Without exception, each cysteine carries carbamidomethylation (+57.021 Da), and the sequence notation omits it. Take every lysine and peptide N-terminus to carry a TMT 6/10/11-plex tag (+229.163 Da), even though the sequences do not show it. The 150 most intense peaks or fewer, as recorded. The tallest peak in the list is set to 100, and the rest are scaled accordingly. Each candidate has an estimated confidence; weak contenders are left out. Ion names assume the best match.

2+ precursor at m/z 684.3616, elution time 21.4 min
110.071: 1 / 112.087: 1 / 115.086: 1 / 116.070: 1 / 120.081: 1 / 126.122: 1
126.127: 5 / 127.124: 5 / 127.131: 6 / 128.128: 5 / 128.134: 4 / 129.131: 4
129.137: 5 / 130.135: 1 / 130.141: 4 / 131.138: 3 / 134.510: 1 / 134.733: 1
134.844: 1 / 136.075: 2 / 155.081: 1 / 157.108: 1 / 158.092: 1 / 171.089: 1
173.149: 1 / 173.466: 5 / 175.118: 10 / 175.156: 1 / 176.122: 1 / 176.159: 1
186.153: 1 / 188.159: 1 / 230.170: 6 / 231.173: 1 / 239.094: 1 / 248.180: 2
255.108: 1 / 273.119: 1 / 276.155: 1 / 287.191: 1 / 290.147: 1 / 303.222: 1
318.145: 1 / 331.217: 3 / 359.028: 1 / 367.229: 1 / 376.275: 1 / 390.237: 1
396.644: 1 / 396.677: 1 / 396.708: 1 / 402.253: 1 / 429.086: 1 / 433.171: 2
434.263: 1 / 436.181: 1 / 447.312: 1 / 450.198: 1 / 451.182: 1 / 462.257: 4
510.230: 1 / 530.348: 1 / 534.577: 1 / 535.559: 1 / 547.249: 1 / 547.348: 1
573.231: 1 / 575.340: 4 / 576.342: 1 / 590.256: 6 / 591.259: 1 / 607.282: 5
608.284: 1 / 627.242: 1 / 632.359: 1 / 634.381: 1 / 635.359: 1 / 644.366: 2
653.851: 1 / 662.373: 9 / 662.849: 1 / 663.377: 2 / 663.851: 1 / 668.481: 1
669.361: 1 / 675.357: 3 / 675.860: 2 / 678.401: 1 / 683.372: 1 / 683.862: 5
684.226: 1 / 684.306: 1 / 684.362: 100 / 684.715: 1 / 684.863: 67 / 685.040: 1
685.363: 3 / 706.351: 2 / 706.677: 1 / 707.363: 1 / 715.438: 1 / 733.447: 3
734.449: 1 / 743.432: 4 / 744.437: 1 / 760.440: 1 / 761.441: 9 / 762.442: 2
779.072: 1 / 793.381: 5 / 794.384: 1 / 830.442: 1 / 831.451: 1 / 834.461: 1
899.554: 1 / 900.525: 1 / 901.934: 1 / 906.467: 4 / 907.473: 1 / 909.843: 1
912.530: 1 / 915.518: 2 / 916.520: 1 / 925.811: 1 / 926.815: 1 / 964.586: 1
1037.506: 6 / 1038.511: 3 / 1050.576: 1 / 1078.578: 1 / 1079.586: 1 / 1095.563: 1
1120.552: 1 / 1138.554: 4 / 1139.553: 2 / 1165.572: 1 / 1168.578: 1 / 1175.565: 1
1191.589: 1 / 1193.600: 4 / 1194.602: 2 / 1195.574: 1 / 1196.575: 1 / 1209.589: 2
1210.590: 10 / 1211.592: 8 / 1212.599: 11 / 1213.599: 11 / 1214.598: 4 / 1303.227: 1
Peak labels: y1 = 175.12, y2 = 290.15, y4 = 510.23, y5 = 607.28, y6 = 706.35, y7 = 793.38, y8 = 906.47, y9 = 1037.51, b1 = 331.22, b2 = 462.26, b3 = 575.34, b4 = 662.37, b5 = 761.44, b7 = 915.52, b8 = 1078.58, b9 = 1193.60, y1-H2O = 157.11, y1-NH3 = 158.09, y2-NH3 = 273.12, y3-NH3 = 436.18, y5-NH3 = 590.26, b4-H2O = 644.37, b5-H2O = 743.43, a1 = 303.22, a2 = 434.26, a3 = 547.35, a4 = 634.38, a5 = 733.45, a8 = 1050.58, precursor-H2O^2 = 675.36, precursor^2 = 684.36, internal-PG = 155.08, internal-PGY = 318.15, internal-PGYD = 433.17, imm(R-NH3) = 112.09, imm(Y) = 136.08, whole tag = 230.17, reporter ion = 126.12, reporter ion = 126.13, reporter ion = 127.12, reporter ion = 127.13, reporter ion = 128.13, reporter ion = 128.13, reporter ion = 129.13, reporter ion = 129.14, reporter ion = 130.14, reporter ion = 130.14, reporter ion = 131.14, y1+i = 176.12, whole tag+i = 231.17, b3+i = 576.34, y5-NH3+i = 591.26, y5+i = 608.28, b4+i = 663.38, precursor-H2O^2+i = 675.86, precursor^2+i = 684.86, precursor^2+2i = 685.36, a5+i = 734.45, b5-H2O+i = 744.44, b5+i = 762.44, y7+i = 794.38, y8+i = 907.47, b7+i = 916.52, y9+i = 1038.51, b8+i = 1079.59, b9+i = 1194.60
Peptide call: TMLSVPGYDR
Estimated probability: 0.99
Runners-up: none close
Modified residues: only the fixed ones | Chemical formula: C57[13C]4H99N14[15N]O18S | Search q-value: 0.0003 | Neutral mass: 1366.709 Da | Residues the ladder does not order: none

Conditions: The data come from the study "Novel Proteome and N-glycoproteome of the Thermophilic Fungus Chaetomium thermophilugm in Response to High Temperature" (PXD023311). The sample analysed here came from Thermochaetoides thermophila. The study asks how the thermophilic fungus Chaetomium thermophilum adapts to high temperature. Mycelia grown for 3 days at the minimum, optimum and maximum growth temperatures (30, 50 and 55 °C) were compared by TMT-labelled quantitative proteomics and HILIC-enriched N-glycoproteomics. Sample conditions: strain: CGMCC 3.17990; material: mycelium; medium: CCM medium; time: 3 days growth; temperature: 30, 50 and 55 °C mixed in one TMT set; fraction: 13. The digestion used trypsin. Mass spectrometer: Q Exactive Plus. Fragmentation method: HCD.